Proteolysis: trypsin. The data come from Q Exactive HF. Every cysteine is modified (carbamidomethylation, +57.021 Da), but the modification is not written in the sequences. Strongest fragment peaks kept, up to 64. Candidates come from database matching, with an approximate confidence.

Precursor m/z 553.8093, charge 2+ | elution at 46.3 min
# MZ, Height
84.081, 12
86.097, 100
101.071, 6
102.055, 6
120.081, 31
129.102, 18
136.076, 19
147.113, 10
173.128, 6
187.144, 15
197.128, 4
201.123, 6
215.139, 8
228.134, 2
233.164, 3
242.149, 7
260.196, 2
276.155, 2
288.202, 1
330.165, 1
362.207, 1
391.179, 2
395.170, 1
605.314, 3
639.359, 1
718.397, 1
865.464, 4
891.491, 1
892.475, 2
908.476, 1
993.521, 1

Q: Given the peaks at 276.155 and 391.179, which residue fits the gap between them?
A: gap=115.024; residue=aspartate (D); residue mass=115.027

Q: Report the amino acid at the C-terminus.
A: The residue is lysine (K).

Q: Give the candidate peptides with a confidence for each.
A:
1. LQFITIDEK [98%]

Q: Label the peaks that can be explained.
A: imm K-NH3 (84.081), imm L/I (86.097), imm Q (101.071), imm E (102.055), imm F (120.081), y1-H2O (129.102), y1 (147.113), int(IT-CO) (187.144), int(IT-H2O) (197.128), int(IT) (215.139), b2 (242.149), y2 (276.155), int(TID) (330.165), int(FIT) (362.207), y3 (391.179), y5 (605.314), y6 (718.397), y7 (865.464), y8 (993.521)